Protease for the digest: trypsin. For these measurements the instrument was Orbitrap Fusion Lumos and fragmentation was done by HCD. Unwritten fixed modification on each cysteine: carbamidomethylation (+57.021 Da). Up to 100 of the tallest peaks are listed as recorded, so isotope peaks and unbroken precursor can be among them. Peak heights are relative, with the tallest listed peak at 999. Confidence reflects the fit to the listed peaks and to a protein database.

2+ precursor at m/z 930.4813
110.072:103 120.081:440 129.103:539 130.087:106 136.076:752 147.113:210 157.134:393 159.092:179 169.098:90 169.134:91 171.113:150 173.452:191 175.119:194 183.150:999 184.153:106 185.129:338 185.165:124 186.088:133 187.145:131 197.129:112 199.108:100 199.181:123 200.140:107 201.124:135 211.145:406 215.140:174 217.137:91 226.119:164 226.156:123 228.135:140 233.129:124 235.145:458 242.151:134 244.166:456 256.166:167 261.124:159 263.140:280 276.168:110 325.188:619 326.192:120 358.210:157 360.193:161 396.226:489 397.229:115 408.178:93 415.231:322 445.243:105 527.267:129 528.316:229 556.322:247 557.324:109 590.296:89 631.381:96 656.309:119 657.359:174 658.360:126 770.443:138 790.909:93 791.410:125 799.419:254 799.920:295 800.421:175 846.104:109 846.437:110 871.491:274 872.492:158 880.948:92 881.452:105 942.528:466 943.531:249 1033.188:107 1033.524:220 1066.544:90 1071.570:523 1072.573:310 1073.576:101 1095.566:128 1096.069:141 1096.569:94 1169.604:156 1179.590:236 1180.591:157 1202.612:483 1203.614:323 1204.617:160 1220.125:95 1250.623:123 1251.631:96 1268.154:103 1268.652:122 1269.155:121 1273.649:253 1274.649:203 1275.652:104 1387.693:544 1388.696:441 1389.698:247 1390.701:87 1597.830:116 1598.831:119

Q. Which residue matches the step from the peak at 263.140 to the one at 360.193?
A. The distance between the peaks is 97.053, which fits the residue mass of proline (P), 97.053.

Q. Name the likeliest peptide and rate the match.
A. VYPINAMEATLEIGNPK
Match probability: 99%

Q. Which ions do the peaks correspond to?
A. [(147.113, "y1"), (244.166, "y2"), (358.210, "y3"), (415.231, "y4"), (528.316, "y5"), (657.359, "y6"), (770.443, "y7"), (871.491, "y8"), (942.528, "y9"), (1071.570, "y10"), (1202.612, "y11"), (1273.649, "y12"), (1387.693, "y13"), (1597.830, "y15"), (799.419, "y15^2"), (880.948, "y16^2"), (263.140, "b2"), (360.193, "b3"), (129.103, "y1-H2O"), (130.087, "y1-NH3"), (226.156, "y2-H2O"), (790.909, "y15-NH3^2"), (235.145, "a2"), (325.188, "internal PIN"), (396.226, "internal PINA"), (527.267, "internal PINAM"), (656.309, "internal PINAME"), (136.076, "Y immonium"), (326.192, "internal PIN M+1"), (397.229, "internal PINA M+1"), (658.360, "y6 M+1"), (791.410, "y15-NH3^2 M+1"), (799.920, "y15^2 M+1"), (800.421, "y15^2 M+2"), (872.492, "y8 M+1"), (881.452, "y16^2 M+1"), (943.531, "y9 M+1"), (1072.573, "y10 M+1"), (1073.576, "y10 M+2"), (1203.614, "y11 M+1"), (1204.617, "y11 M+2"), (1274.649, "y12 M+1"), (1275.652, "y12 M+2"), (1388.696, "y13 M+1"), (1389.698, "y13 M+2"), (1390.701, "y13 M+3"), (1598.831, "y15 M+1")]

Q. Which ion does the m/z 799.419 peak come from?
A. Ion y15^2 is the peak at m/z 799.419: the last 15 residues (PINAMEATLEIGNPK), charge 2+.

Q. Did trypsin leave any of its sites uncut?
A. Zero.